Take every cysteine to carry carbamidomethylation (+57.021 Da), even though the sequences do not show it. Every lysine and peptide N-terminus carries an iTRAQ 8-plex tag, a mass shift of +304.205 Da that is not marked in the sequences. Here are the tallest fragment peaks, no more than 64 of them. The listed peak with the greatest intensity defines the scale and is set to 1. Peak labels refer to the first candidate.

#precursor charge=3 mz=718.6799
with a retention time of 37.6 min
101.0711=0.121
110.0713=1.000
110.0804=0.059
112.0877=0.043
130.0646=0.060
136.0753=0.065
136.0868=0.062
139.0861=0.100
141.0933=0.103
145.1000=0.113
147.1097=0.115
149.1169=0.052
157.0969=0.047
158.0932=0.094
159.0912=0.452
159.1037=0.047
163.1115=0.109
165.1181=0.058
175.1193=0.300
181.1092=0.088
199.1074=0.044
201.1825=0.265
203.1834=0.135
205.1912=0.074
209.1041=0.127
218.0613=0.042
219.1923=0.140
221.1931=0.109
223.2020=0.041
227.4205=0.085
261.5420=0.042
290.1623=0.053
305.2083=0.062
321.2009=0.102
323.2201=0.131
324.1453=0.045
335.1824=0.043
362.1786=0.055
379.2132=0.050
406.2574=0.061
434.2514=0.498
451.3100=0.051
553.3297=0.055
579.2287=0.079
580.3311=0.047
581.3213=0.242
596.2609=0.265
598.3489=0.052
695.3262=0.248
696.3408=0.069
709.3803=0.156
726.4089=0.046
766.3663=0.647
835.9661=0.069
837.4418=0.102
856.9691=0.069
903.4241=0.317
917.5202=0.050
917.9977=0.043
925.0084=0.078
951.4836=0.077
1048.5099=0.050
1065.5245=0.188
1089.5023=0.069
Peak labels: imm(H) = 110.0713; y7 = 766.3663; b1 = 434.2514; imm(W) = 159.0912; y8 = 903.4241; y1 = 175.1193; y5 = 596.2609; y6 = 695.3262; b2 = 581.3213; b6 = 1065.5245; b3 = 709.3803; HA internal = 209.1041; imm(Q) = 101.0711; b4 = 837.4418; y1-17 = 158.0932; HA-28 internal = 181.1092; y5-17 = 579.2287; b5 = 951.4836; y9 = 1089.5023; a1 = 406.2574; y3-17 = 362.1786; a2 = 553.3297; VG internal = 157.0969; WH internal = 324.1453; imm(R-17) = 112.0877; GC internal = 218.0613
Call: EFQQNNWHAVGCGFR (0.99)
Modifications: only the fixed ones; Elemental formula: C88[13C]7H136N29[15N]O26S; Theoretical neutral mass: 2153.0168 Da; Bond coverage: 11 of 14; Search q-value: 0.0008

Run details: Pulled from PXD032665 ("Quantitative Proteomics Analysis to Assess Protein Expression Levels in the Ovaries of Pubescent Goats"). The biological material was derived from Capra hircus. Sample details: strain: Anhui white goat; material: ovary; itraq mix: prepubertal and pubertal ovaries. Proteins were digested with trypsin. Spectra were acquired on Q Exactive HF.